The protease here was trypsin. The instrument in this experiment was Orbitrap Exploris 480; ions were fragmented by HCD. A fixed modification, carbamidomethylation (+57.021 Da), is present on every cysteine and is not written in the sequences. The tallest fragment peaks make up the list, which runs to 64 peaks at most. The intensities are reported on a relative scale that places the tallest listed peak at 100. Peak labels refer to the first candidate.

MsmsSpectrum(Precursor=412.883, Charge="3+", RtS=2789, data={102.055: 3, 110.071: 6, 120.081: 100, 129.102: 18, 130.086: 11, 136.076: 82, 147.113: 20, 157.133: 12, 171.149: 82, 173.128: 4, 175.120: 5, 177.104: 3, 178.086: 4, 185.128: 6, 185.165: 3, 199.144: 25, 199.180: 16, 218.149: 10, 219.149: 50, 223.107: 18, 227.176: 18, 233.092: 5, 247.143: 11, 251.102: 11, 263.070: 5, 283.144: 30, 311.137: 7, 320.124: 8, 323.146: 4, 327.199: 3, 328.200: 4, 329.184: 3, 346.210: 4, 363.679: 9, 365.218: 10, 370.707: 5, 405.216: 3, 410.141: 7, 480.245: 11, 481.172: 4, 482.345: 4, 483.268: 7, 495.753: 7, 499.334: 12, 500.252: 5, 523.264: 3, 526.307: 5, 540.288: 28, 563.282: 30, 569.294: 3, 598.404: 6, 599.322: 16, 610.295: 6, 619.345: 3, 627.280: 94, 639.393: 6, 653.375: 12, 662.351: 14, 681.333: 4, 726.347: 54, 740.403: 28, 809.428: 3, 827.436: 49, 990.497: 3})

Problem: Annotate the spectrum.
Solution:
120.081,F immonium
136.076,Y immonium
219.149,a2
827.436,y8
283.144,FY-CO internal
740.403,y7
540.288,y5
147.113,y1
223.107,YS-CO internal
129.102,y1-H2O
653.375,y6
247.143,b2
130.086,y1-NH3
251.102,YS internal
218.149,y2
311.137,FY internal
495.753,y9++
483.268,y4
110.071,H immonium
233.092,YS-H2O internal
370.707,y7++
346.210,y3
323.146,GHQ internal
328.200,y3-H2O
329.184,y3-NH3
990.497,y9
405.216,y8-H2O++
569.294,y10++
809.428,y8-H2O
523.264,y5-NH3

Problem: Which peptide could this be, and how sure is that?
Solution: VFYSSLGHQAK
Probability: 0.99
Other candidates: none close
Likely also present: VVM[Oxidation]DFAK [z=2] - b2 199.144, y3 365.218, y4 480.245, y5 627.280, y6 726.347